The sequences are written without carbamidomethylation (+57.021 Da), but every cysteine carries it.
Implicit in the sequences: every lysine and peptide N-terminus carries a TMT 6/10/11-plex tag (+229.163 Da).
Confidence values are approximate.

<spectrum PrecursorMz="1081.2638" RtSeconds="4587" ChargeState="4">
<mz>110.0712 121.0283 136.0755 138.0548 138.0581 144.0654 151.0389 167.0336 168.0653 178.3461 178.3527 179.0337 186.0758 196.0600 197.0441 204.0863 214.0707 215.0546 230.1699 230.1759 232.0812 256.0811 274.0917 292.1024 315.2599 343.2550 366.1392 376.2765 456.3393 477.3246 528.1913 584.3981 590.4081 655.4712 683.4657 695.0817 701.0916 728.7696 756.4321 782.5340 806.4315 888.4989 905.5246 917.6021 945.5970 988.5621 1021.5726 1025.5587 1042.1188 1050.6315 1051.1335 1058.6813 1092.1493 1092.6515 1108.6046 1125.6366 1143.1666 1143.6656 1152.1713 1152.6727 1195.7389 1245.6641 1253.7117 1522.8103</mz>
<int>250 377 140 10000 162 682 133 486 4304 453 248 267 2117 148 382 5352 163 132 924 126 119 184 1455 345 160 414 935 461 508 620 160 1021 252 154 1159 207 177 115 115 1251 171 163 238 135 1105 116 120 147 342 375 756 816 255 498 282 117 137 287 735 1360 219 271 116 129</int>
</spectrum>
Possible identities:
  LLQVVYLHSNNITK carrying about 2222 Da of N-glycan of unsettled composition | 0.90
What each peak is: 376.2765 = y1, 477.3246 = y2, 590.4081 = y3, 905.5246 = y6, 343.2550 = b1, 456.3393 = b2, 584.3981 = b3, 683.4657 = b4, 782.5340 = b5, 945.5970 = b6, 1058.6813 = b7, 1195.7389 = b8, 888.4989 = y6-NH3, 1025.5587 = y7-NH3, 315.2599 = a1, 655.4712 = a4, 917.6021 = a6, 138.0548 = oxonium HexNAc fragment, 144.0654 = oxonium HexNAc fragment, 168.0653 = oxonium HexNAc-2H2O, 186.0758 = oxonium HexNAc-H2O, 204.0863 = oxonium HexNAc, 274.0917 = oxonium NeuAc-H2O, 292.1024 = oxonium NeuAc, 366.1392 = oxonium HexHexNAc, 528.1913 = oxonium Hex2HexNAc, 1050.6315 = Y0++, 1152.1713 = Y1++, 1253.7117 = Y2++, 110.0712 = immonium H, 136.0755 = immonium Y, 230.1699 = whole tag, 1051.1335 = Y0++ isotope, 1152.6727 = Y1++ isotope

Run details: The study's record names Homo sapiens and Mus musculus. The sample: material: patient-derived xenograft tumor; clinical group: ER-positive breast cancer; fraction: 04. enzyme=trypsin. MS/MS on LTQ Orbitrap, fragmentation by HCD.